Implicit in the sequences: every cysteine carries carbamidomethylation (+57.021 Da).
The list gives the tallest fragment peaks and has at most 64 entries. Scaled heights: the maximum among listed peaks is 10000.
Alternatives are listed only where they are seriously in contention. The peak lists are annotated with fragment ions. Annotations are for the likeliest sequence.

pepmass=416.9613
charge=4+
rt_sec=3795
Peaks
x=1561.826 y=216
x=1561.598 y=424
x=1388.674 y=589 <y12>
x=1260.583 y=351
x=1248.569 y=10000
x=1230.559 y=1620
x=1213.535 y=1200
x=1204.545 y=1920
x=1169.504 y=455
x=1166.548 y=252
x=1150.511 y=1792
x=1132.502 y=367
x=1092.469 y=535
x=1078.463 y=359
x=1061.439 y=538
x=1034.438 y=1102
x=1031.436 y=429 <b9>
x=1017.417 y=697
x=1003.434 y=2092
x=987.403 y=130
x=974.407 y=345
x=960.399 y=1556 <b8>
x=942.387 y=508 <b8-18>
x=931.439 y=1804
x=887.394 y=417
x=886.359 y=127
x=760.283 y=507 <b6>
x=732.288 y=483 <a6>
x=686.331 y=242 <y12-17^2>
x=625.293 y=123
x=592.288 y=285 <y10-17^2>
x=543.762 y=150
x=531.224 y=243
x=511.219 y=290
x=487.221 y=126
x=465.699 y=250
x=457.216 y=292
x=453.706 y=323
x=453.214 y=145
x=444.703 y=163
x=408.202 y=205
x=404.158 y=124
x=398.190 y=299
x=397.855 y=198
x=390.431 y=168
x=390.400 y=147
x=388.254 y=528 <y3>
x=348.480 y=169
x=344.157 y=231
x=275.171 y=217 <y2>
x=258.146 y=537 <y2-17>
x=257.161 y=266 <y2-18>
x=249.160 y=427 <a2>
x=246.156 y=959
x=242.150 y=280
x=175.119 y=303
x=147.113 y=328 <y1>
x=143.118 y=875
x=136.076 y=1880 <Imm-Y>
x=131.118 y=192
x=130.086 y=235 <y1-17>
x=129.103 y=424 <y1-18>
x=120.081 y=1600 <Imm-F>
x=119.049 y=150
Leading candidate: LYSTQEISAFVLQK with a calcium ion in place of two protons (+37.947 Da) (unlocalised) - probable, 90%

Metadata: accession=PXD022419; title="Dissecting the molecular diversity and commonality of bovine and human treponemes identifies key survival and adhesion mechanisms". Sample details: organism: Treponema phagedenis; material: cell pellet. The digesting enzyme was trypsin. Acquisition instrument: Q Exactive.